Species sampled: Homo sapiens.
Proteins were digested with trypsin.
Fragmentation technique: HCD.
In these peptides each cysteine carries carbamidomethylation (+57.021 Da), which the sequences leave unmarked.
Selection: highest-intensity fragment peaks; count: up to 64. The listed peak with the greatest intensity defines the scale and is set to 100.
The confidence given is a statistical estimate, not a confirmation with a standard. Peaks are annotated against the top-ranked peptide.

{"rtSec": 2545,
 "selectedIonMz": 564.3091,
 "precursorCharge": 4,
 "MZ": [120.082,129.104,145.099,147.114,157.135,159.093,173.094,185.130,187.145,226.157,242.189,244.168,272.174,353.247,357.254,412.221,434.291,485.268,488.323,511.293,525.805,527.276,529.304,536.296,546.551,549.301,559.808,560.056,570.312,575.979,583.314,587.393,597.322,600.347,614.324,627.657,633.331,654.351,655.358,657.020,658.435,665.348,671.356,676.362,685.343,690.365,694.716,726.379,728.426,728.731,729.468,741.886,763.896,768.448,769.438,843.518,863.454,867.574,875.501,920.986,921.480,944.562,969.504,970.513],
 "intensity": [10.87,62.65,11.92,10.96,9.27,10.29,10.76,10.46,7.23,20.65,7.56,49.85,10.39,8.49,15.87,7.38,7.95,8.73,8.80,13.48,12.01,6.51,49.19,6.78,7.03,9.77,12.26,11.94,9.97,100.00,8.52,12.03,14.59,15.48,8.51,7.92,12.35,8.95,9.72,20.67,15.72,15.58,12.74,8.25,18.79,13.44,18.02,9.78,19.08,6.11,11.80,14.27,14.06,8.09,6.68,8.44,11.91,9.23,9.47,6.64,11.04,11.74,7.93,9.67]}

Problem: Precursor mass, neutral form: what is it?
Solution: Applying (m/z − 1.00728) × 4 yields 2253.207 Da.

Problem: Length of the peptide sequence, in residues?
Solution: 18 residues in total.

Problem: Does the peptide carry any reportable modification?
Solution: No reportable modification.

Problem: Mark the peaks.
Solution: y13^3 (575.98); y1-18 (129.10); y2 (244.17); b5 (529.30); y15^3 (657.02); y2-18 (226.16); y16^3 (694.72); y3 (357.25); y5 (600.35); b10^2 (597.32); b12^2 (763.90); b5-18 (511.29); b11^2 (690.37); b15^3 (633.33); precursor-18^4 (559.81); precursor-17^4 (560.06); a2 (145.10); y14^2+i (921.48); y1 (147.11); immonium F (120.08); b2 (173.09); immonium W (159.09); y7 (875.50); y5-17 (583.31); y14^3 (614.32); IK internal (242.19); y17^4 (546.55); IREH internal (536.30); y14^2 (920.99)

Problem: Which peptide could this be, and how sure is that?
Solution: ATIKDIREHEWFKQDLPK - 99%